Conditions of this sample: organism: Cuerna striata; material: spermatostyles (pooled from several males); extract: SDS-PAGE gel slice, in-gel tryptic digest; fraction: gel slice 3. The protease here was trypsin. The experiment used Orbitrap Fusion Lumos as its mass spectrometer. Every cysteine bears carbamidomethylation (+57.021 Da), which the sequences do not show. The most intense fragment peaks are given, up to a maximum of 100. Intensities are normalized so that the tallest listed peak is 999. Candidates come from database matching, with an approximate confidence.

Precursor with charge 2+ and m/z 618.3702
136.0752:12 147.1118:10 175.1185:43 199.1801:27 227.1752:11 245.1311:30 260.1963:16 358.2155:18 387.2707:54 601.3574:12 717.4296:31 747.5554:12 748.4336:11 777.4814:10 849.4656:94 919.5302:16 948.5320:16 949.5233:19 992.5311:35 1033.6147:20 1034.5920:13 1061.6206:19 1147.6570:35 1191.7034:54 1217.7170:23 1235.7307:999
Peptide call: LIGITTLDVIR + a sodium ion in place of a proton (+21.982 Da) (site open)
Assignment confidence: low, 40%
Observed mass: 1234.726 Da
Annotated peaks: 175.1185 y1 | 387.2707 y3 | 227.1752 b2 | 849.4656 b8 | 948.5320 b9 | 1061.6206 b10 | 992.5311 y9-NH3 | 199.1801 a2 | 1235.7307 parent